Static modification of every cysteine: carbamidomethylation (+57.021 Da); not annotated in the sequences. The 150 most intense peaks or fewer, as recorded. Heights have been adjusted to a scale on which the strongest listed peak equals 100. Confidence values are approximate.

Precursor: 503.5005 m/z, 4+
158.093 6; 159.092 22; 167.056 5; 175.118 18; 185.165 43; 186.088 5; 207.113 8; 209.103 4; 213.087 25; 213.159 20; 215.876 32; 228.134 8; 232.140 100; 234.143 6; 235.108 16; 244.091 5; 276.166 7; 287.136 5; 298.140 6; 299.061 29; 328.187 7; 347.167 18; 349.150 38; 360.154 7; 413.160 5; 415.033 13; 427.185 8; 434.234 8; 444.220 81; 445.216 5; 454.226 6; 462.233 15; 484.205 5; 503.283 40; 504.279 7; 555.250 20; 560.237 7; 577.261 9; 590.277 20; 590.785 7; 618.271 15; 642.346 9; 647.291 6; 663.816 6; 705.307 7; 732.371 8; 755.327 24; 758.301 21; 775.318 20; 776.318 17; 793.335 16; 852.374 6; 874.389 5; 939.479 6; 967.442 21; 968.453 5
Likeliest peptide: LVDFFHAHPDFIQPDGR (prob. 99%)
Mods: none
Calculated mass: 2009.9748 Da
Precursor error: -0.9 ppm
Explained intensity: 43%
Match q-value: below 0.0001
From protein: Methionine--tRNA ligase (metG, A0AAX1K2M5)
Protein positions: 182-198
Residues the ladder does not order: L1-V2, F4-D10, I12-Q13
Identified fragments: 158.093 y1-NH3, 175.118 y1, 185.165 a2, 209.103 HA internal, 213.087 PD internal, 213.159 b2, 232.140 y2, 328.187 b3, 347.167 y3, 360.154 PDF internal, 444.220 y4, 454.226 IQPD internal, 555.250 y5-NH3, 590.277 b10^2, 663.816 b11^2

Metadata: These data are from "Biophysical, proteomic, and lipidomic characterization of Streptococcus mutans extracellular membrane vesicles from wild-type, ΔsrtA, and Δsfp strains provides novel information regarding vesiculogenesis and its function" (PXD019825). organism=Streptococcus mutans serotype C. Experimental condition: material: cytoplasmic membrane; medium: Terleckyj defined medium; genotype: sfp deletion. Digest: trypsin. The data come from Q Exactive HF.